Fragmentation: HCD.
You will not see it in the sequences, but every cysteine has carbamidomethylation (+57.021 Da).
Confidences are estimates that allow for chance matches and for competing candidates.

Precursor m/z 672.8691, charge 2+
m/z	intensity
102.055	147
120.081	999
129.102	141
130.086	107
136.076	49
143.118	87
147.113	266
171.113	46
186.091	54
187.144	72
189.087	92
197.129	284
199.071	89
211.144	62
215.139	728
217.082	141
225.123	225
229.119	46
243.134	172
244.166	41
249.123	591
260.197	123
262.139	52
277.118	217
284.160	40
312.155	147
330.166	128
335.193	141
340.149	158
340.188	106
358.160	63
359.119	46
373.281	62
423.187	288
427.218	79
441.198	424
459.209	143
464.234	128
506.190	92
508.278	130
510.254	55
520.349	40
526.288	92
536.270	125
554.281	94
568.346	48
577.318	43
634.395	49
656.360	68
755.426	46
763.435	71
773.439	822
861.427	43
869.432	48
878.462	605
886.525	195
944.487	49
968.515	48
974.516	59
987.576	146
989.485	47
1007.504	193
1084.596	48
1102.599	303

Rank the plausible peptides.
ELDTIVPLESTK (prob. 99%)

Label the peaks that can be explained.
773.439 y7
215.139 a2
441.198 b4-H2O
1102.599 y10
197.129 internal VP
147.113 y1
225.123 b2-H2O
886.525 y8
243.134 b2
340.149 b3-H2O
102.055 a1
987.576 y9
459.209 b4
129.102 y1-H2O
217.082 internal DT
335.193 y3
464.234 y4
330.166 a3
130.086 y1-NH3
340.188 internal PLE
554.281 b5-H2O
189.087 internal ST
199.071 internal DT-H2O
427.218 internal PLES
656.360 y6-H2O
358.160 b3
211.144 internal PL
1084.596 y10-H2O
755.426 y7-H2O
229.119 internal LD
577.318 y5

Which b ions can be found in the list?
b2, b3 and b4.

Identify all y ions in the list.
y1, y3, y4, y5, y7, y8, y9 and y10.

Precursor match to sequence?
The m/z should be 672.8665 in theory, so the error is +3.9 ppm.

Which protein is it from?
Propionyl-CoA carboxylase beta chain, mitochondrial (PCCB, P05166), residues 301 to 312.